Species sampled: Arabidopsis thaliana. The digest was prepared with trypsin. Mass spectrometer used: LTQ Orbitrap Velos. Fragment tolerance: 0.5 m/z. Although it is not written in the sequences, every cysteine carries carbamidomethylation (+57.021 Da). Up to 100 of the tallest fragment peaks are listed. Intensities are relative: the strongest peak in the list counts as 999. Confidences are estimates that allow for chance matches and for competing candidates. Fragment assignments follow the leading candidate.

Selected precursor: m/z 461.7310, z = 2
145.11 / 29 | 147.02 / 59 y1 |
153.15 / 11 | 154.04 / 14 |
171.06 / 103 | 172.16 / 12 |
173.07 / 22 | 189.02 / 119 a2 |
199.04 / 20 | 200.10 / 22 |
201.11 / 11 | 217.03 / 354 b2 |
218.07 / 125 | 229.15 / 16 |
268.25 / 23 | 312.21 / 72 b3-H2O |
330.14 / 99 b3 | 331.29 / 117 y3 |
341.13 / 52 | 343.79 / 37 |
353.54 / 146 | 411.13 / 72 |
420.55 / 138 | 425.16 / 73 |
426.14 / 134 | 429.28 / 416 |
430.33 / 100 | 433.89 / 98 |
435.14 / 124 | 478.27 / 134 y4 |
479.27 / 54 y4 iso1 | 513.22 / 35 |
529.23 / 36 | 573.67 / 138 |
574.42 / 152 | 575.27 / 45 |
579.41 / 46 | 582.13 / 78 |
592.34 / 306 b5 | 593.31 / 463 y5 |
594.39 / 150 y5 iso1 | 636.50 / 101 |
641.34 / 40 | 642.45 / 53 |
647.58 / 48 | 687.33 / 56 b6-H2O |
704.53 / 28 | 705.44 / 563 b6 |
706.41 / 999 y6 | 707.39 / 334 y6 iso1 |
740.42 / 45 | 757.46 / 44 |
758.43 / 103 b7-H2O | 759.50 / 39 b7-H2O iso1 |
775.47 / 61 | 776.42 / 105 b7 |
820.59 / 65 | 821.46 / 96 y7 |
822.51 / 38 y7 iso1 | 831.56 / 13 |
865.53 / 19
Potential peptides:
1. TDLN[Deamidated]M[Oxidation]LAK | high
Bond coverage: 7 of 7
Order not fixed by the main ion series: none